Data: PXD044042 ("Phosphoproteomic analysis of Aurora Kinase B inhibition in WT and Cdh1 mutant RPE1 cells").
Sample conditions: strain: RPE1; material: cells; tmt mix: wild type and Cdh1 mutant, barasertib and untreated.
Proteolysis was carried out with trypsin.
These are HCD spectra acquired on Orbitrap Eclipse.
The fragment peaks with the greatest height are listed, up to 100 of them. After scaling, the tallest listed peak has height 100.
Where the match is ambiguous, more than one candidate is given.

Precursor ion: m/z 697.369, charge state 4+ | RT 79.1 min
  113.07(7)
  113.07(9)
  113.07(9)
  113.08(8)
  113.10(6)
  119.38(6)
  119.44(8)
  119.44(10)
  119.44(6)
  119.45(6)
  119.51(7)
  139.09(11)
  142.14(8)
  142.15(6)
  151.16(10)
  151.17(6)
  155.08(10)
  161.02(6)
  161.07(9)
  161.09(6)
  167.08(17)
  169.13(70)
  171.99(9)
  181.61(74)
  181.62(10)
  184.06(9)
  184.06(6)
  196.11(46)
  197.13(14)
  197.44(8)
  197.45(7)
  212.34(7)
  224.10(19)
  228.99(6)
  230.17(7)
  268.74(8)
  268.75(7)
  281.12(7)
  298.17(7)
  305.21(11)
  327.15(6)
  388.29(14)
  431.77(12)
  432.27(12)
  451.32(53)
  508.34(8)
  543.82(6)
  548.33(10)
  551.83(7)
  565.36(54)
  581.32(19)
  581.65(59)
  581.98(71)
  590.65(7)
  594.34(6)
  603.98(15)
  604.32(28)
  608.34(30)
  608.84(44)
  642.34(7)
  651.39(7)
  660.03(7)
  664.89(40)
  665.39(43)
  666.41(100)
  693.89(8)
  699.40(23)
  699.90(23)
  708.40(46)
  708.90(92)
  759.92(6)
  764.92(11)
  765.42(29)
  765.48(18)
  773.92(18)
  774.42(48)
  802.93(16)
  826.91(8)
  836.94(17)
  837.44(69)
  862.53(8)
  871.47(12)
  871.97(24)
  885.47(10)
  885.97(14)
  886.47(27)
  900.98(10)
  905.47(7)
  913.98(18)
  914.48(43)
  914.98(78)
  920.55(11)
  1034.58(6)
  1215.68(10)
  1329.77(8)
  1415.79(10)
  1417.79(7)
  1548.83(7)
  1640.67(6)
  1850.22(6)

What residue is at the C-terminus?
K, lysine.

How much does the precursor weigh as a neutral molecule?
2785.447 Da. Working: subtract the proton mass 1.00728 from the m/z, then multiply by 4.

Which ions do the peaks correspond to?
mz,ion
451.32,y1 +K(tmtpro)
565.36,y2 +N
666.41,y3 +T
765.48,y4 +V
862.53,y5 +P
431.77,y5^2+
543.82,b6^2+
1215.68,b7 +E
608.34,b7^2+
664.89,b8^2+ +L
1415.79,b9 +S
708.40,b9^2+
773.92,b10^2+ +M
548.33,y2-NH3
699.40,b9-H2O^2+
764.92,b10-H2O^2+
836.94,b12-H3PO4^2+
885.47,b13-H3PO4^2+
913.98,b14-H3PO4^2+
298.17,int PVT
305.21,tag ion
432.27,y5^2+ isotope
608.84,b7^2+ isotope
665.39,b8^2+ isotope
699.90,b9-H2O^2+ isotope
885.97,b13-H3PO4^2+ isotope
886.47,b13-H3PO4^2+ 2nd isotope

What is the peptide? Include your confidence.
(tmtpro)-TRPWLQELSMGS(ph)PGPVTNK(tmtpro)
Est. probability: 98%

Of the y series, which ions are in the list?
y1, y2, y3, y4 and y5.

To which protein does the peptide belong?
AP-4 complex accessory subunit Tepsin (TEPSIN, Q96N21), residues 322 to 340.

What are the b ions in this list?
b6, b7, b8, b9 and b10.